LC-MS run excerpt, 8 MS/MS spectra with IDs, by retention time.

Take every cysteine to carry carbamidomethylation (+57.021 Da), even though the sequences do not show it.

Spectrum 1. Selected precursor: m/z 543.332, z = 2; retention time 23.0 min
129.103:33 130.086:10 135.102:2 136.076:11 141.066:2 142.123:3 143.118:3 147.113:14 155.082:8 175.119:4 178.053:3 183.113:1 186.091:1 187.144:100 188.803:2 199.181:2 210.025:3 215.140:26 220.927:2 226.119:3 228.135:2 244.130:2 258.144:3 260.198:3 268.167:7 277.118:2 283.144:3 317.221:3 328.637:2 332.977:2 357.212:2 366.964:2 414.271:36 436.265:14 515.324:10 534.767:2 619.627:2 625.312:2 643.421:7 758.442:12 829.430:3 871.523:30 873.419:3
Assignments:
147.113 y1 +K
260.198 y2 +L
317.221 y3 +G
414.271 y4 +P
515.324 y5 +T
643.421 y6 +K
758.442 y7 +D
871.523 y8 +I
436.265 y8++
215.140 b2 +TI
129.103 y1-H2O
130.086 y1-NH3
187.144 a2
155.082 internal PG
244.130 internal DK
268.167 internal PGL
357.212 internal IDK
Ranking:
1) TIIDKTPGLK (prob. 99%)

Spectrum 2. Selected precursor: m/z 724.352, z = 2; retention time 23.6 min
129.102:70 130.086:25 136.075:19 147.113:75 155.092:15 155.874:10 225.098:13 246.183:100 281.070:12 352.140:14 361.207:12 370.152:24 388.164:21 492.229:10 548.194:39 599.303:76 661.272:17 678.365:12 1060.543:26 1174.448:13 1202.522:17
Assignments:
147.113 y1 +K
246.183 y2 +V
361.207 y3 +D
1060.543 y9
599.303 y10++ +H
388.164 b3 +YSH
548.194 b4 +C
661.272 b5 +L
1202.522 b10
129.102 y1-H2O
130.086 y1-NH3
370.152 b3-H2O
225.098 internal SH
136.075 Y immonium
Ranking:
1) YSHCLANQIDVK (prob. 99%)

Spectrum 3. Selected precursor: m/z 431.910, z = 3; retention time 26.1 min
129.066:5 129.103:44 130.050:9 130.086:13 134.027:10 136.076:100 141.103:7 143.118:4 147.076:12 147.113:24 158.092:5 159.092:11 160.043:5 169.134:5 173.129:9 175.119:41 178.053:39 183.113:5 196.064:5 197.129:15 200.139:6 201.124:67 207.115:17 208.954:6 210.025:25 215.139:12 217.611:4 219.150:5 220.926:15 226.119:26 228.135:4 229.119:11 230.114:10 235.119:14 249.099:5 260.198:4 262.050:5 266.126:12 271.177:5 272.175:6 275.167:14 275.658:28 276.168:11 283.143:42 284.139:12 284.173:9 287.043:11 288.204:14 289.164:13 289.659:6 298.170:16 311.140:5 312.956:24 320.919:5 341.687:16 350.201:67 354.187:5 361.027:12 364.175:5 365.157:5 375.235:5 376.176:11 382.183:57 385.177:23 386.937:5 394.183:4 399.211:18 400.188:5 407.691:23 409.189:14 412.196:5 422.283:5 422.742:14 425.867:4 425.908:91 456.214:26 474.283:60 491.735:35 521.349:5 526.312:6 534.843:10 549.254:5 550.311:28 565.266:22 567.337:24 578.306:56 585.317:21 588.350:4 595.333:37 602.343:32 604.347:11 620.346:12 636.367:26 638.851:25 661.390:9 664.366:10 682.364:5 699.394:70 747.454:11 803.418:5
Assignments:
175.119 y1 +R
288.204 y2 +I
474.283 y3 +W
602.343 y4 +Q
699.394 y5 +P
350.201 y5++
526.312 y8++ +RPV
399.211 b3 +QNR
595.333 b5 +PV
298.170 b5++
158.092 y1-NH3
271.177 y2-NH3
585.317 y4-NH3
682.364 y5-NH3
341.687 y5-NH3++
382.183 b3-NH3
578.306 b5-NH3
289.164 b5-H2O++
289.659 b5-NH3++
803.418 b7-NH3
567.337 a5
425.908 prec-H2O+++
412.196 internal PQW
159.092 W immonium
Ranking:
1) QNRPVPQWIR (prob. 99%)

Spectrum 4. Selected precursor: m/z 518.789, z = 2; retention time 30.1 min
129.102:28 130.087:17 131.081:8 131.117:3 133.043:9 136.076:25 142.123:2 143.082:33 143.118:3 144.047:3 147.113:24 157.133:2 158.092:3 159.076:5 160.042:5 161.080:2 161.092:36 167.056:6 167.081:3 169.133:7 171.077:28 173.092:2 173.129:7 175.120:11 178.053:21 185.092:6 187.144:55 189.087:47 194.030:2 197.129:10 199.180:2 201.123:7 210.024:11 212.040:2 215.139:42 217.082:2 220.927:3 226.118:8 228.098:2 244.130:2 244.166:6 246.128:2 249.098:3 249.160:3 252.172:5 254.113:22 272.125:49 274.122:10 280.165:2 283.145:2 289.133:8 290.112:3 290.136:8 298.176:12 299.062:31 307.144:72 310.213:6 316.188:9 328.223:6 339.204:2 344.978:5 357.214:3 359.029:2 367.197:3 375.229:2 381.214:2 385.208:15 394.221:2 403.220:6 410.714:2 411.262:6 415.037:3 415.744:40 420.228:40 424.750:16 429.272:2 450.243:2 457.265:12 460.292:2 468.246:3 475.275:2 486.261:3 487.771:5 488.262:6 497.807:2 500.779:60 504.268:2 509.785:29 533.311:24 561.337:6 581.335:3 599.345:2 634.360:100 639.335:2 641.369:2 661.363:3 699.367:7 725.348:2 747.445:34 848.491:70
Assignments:
147.113 y1 +K
307.144 y2 +C
420.228 y3 +L
533.311 y4 +L
634.360 y5 +T
747.445 y6 +I
848.491 y7 +T
424.750 y7++
475.275 y8++ +T
189.087 b2 +ST
290.136 b3 +T
403.220 b4 +I
504.268 b5 +T
129.102 y1-H2O
130.087 y1-NH3
289.133 y2-H2O
415.744 y7-H2O++
171.077 b2-H2O
272.125 b3-H2O
385.208 b4-H2O
486.261 b5-H2O
599.345 b6-H2O
161.092 a2
509.785 prec-H2O++
187.144 internal TI-CO
197.129 internal TI-H2O
215.139 internal TI
246.128 internal LC-CO
274.122 internal LC
298.176 internal TTI-H2O
310.213 internal ITL-H2O
316.188 internal TTI
328.223 internal ITL
429.272 internal TITL
133.043 C(cam) immonium
Ranking:
1) STTITLLCK (prob. 99%)

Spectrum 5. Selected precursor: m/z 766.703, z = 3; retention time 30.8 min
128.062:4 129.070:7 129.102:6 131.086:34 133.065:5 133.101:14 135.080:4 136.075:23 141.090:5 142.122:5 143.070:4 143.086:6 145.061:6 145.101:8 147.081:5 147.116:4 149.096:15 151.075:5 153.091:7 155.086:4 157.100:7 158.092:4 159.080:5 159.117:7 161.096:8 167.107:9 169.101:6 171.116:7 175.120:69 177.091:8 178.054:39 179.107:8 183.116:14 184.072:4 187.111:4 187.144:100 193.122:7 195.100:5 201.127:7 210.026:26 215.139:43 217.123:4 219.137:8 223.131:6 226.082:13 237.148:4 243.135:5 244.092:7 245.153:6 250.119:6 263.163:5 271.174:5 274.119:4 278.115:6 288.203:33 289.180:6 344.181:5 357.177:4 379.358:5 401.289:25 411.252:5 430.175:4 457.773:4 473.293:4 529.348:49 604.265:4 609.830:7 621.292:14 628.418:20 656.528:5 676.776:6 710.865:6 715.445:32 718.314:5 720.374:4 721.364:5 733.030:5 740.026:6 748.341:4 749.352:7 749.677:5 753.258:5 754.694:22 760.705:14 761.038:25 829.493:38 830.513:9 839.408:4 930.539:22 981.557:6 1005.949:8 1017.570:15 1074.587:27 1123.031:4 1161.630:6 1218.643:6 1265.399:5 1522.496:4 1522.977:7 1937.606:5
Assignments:
175.120 y1 +R
288.203 y2 +I
401.289 y3 +L
529.348 y4 +Q
628.418 y5 +V
715.445 y6 +S
829.493 y7 +N
930.539 y8 +T
1017.570 y9 +S
1074.587 y10 +G
1161.630 y11 +S
1218.643 y12 +G
609.830 y12++
839.408 y18++
215.139 b2 +TI
344.181 b3 +E
621.292 b5 +NY
158.092 y1-NH3
271.174 y2-NH3
604.265 b5-NH3
718.314 b6-NH3
187.144 a2
760.705 prec-H2O+++
761.038 prec-NH3+++
145.061 internal SG
226.082 internal EN-H2O
243.135 internal IE
244.092 internal EN
250.119 internal NY-CO
278.115 internal NY
357.177 internal IEN
136.075 Y immonium
Ranking:
1) TIENYNSGGGSGSGSTNSVQLIR (prob. 99%)

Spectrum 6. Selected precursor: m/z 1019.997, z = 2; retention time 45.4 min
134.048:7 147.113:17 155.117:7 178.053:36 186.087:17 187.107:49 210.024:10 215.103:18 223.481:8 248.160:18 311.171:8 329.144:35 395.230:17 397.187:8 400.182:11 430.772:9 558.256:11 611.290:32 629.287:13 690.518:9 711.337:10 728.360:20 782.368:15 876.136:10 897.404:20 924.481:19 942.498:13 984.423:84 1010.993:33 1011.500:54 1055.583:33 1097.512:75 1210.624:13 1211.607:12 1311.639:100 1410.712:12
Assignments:
147.113 y1 +K
248.160 y2 +T
395.230 y3 +F
782.368 y7
897.404 y8 +D
984.423 y9 +S
1097.512 y10 +L
1311.639 y12 +TL
1410.712 y13 +V
215.103 b2 +DV
329.144 b3 +N
400.182 b4 +A
558.256 b6 +GT
629.287 b7 +A
728.360 b8 +V
942.498 b10 +TL
1055.583 b11 +L
711.337 b8-NH3
924.481 b10-H2O
187.107 a2
1010.993 prec-H2O++
1011.500 prec-NH3++
186.087 internal NA
Ranking:
1) DVNAGTAVTLLSDGNSEFTK (prob. 99%)

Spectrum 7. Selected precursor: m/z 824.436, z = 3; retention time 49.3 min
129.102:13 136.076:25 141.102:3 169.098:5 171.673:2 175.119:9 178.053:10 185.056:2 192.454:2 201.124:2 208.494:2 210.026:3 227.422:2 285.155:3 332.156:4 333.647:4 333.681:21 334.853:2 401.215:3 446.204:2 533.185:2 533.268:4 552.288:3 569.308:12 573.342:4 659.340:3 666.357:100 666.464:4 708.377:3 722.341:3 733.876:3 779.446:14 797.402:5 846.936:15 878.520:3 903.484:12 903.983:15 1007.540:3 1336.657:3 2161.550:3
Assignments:
175.119 y1 +R
401.215 y3 +PE
569.308 y5 +PA
285.155 y5++
666.357 y6 +P
333.681 y6++
779.446 y7 +L
878.520 y8 +V
1007.540 y9 +E
446.204 b5
722.341 b7 +YL
797.402 b15++
846.936 b16++ +V
903.484 b17++ +L
552.288 y5-NH3
141.102 internal PA-CO
169.098 internal PA
573.342 internal PAYLK
136.076 Y immonium
903.983 b17++ isotope
Ranking:
1) GGYPAYLKPFLEGAEVLPPAPER (prob. 90%)

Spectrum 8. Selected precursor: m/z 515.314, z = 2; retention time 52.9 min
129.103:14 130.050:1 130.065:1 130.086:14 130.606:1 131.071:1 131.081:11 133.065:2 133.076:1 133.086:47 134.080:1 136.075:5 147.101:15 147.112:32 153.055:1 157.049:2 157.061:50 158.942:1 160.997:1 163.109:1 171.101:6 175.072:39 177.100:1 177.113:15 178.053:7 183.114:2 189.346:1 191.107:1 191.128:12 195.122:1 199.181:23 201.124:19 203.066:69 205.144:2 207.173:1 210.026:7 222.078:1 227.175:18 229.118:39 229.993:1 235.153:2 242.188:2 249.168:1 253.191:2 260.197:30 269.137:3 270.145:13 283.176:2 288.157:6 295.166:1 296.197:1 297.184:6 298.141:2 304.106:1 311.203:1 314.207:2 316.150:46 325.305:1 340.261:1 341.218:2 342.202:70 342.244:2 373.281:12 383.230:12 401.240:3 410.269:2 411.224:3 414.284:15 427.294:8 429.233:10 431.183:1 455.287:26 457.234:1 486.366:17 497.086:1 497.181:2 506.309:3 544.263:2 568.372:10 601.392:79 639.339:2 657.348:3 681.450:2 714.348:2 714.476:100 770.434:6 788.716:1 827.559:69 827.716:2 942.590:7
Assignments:
147.112 y1 +K
260.197 y2 +I
373.281 y3 +L
486.366 y4 +L
601.392 y5 +D
714.476 y6 +L
827.559 y7 +L
414.284 y7++
942.590 y8 +D
203.066 b2 +SD
316.150 b3 +L
429.233 b4 +L
544.263 b5 +D
657.348 b6 +L
770.434 b7 +L
129.103 y1-H2O
130.086 y1-NH3
242.188 y2-H2O
298.141 b3-H2O
411.224 b4-H2O
639.339 b6-H2O
175.072 a2
288.157 a3
401.240 a4
506.309 prec-H2O++
199.181 internal LL-CO
201.124 internal DL-CO
227.175 internal LL
229.118 internal DL
340.261 internal LLI
342.202 internal DLL
455.287 internal LLDL
Ranking:
1) SDLLDLLIK (prob. 99%)

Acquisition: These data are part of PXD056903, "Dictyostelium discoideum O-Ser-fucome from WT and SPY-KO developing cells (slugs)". Source species: Dictyostelium discoideum. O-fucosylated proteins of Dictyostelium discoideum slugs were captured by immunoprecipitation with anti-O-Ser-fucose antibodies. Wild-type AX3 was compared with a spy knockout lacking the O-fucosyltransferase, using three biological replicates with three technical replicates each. Anti-FOS antibody bead immunoprecipitation from CHAPS lysate, elution with methylfucoside in urea, reduction, alkylation, LysC/trypsin digestion, C18 cleanup; nanoLC 75 min gradient, Q Exactive Plus, stepped HCD, top 20. The sample: strain: AX3; genotype: wild type; treatment: immunoprecipitation with anti-O-Ser-fucose antibody; extract: anti-FOS immunoprecipitate. Digestion protease: trypsin. Fragment spectra were generated by HCD and measured on Q Exactive Plus.